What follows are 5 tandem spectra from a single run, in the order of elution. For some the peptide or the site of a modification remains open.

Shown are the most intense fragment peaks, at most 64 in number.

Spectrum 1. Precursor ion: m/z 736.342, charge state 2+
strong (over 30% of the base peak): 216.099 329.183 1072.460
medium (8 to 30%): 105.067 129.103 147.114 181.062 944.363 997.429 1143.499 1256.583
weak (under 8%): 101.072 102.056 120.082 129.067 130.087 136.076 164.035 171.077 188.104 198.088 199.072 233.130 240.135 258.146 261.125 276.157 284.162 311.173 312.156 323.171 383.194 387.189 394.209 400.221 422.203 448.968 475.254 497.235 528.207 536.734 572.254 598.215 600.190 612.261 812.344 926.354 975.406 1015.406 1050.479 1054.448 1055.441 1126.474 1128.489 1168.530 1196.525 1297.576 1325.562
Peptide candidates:
1) SQLAPYAEDAQEK and a sodium ion in place of a proton (+21.982 Da), position not fixed by the fragments 90%
Fragment ions: 101.072 Q immonium, 102.056 E immonium, 129.103 y_1-H2O, 130.087 y_1-NH3, 136.076 Y immonium, 147.114 y_1, 188.104 a_2, 198.088 b_2-H2O, 199.072 b_2-NH3, 216.099 b_2, 233.130 internal-PY-CO, 258.146 y_2-H2O, 261.125 internal-PY, 276.157 y_2, 311.173 b_3-H2O, 312.156 b_3-NH3, 329.183 b_3, 383.194 b_4-NH3, 387.189 y_3-NH3, 400.221 b_4, 475.254 y_4, 536.734 y_9++, 572.254 y_10++, 598.215 internal-PYAED[+21.9819], 612.261 y_5, 812.344 y_7, 975.406 y_8, 997.429 b_9, 1054.448 y_9-H2O, 1055.441 y_9-NH3, 1072.460 y_9, 1126.474 y_10-NH3, 1143.499 y_10, 1168.530 a_11, 1196.525 b_11, 1256.583 y_11, 1297.576 a_12, 1325.562 b_12

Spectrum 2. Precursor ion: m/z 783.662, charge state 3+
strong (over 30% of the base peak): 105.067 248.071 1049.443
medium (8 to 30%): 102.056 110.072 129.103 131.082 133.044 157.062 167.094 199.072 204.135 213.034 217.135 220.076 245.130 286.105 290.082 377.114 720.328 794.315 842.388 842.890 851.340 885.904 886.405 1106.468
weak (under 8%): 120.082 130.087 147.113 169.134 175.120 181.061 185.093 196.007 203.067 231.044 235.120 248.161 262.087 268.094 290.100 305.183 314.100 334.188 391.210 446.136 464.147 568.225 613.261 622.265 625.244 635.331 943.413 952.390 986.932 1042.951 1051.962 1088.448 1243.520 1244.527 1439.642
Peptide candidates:
1) SC[+57.0215]ESDSPFPVH[+57.0215]PGTPEC[+57.0215]C[+57.0215]TK 45%
2) SC[+57.0215]ESDSPFPVHPGTPE[+57.0215]C[+57.0215]C[+57.0215]TK 25%
The peaks do not settle the modification site.
Fragment ions (first sequence): 102.056 E immonium, 110.072 H immonium, 120.082 F immonium, 129.103 y_1-H2O, 130.087 y_1-NH3, 133.044 C(cam) immonium, 147.113 y_1, 185.093 internal-SP, 203.067 internal-SD, 217.135 internal-PF-CO, 220.076 a_2, 245.130 internal-PF, 248.071 b_2, 248.161 y_2, 262.087 internal-C[+57.0215]T, 290.082 internal-C[+57.0215]E, 290.100 internal-SDS, 377.114 b_3, 391.210 internal-PVH[+57.0215], 446.136 b_4-H2O, 464.147 b_4, 568.225 y_4, 613.261 y_10-H2O++, 622.265 y_10++, 635.331 internal-PFPVH[+57.0215], 720.328 y_12++, 794.315 y_6, 842.388 y_14++, 842.890 y_14++ isotope, 885.904 y_15++, 886.405 y_15++ isotope, 943.413 y_16++, 952.390 y_8, 986.932 y_17++, 1042.951 y_18-NH3++, 1049.443 y_9, 1088.448 b_10-H2O, 1243.520 y_10, 1244.527 y_10 isotope, 1439.642 y_12

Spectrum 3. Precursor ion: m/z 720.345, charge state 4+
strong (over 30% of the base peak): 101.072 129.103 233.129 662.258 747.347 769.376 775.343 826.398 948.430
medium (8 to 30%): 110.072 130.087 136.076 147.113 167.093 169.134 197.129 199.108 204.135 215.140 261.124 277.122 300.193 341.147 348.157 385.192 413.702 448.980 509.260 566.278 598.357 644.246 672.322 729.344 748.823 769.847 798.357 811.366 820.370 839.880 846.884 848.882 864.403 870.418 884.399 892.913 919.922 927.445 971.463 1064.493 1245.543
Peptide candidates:
1) REEC[+57.0215]SIPVC[+57.0215]GGH[+57.0215]GVTAQLTPYSSSTK 70%
Fragment ions: 101.072 Q immonium, 110.072 H immonium, 129.103 y_1-H2O, 130.087 y_1-NH3, 136.076 Y immonium, 147.113 y_1, 169.134 internal-PV-CO, 197.129 internal-PV, 199.108 internal-TP, 215.140 internal-LT, 233.129 internal-PY-CO, 261.124 internal-PY, 348.157 internal-PYS, 385.192 y_7++, 509.260 y_5, 644.246 b_5-H2O, 662.258 b_5, 672.322 y_6, 747.347 a_6, 748.823 b_13++, 769.376 y_7, 775.343 b_6, 798.357 b_14++, 839.880 b_15-H2O++, 848.882 b_15++, 870.418 y_8, 884.399 b_16++, 948.430 b_17++, 971.463 b_8, 1245.543 b_11

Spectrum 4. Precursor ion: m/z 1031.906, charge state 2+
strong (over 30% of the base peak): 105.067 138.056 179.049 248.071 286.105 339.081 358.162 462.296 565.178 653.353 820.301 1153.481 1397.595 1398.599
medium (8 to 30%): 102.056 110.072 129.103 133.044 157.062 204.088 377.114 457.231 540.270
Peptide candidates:
1) SC[+57.0215]ESDSPFPVHPGTPEC[+57.0215]C[+57.0215] 90%
Monoisotopic mass: 2061.7867 Da; Residues the ladder does not order: S1-C2, S4-F8, P9-H11, P12-G13, P15-E16
Fragment ions: 102.056 E immonium, 110.072 H immonium, 133.044 C(cam) immonium, 179.049 y_1, 248.071 b_2, 339.081 y_2, 377.114 b_3, 565.178 y_4, 820.301 y_7, 1153.481 y_10, 1397.595 b_13, 1398.599 b_13 isotope

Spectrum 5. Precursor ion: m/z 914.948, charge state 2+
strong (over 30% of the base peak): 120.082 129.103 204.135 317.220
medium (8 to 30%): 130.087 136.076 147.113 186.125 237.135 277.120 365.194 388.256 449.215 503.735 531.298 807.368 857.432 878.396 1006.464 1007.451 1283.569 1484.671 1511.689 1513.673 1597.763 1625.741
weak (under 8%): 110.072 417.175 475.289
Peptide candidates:
1) DSGREYVAQ[+0.9840]FEASALGK 80%
Fragment ions: 120.082 F immonium, 129.103 y_1-H2O, 130.087 y_1-NH3, 136.076 Y immonium, 147.113 y_1, 186.125 y_2-H2O, 204.135 y_2, 277.120 internal-Q[+0.9840]F, 317.220 y_3, 388.256 y_4, 449.215 internal-REY, 475.289 y_5, 807.368 b_7, 857.432 y_16++, 878.396 b_8, 1007.451 b_9, 1283.569 b_11, 1597.763 a_15, 1625.741 b_15

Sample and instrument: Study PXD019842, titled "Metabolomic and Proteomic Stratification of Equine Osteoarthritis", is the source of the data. Taxonomy: Equus caballus. Sample conditions: material: synovial fluid; extract: ProteoMiner depleted. The sample was digested using trypsin. MS instrument: Q Exactive.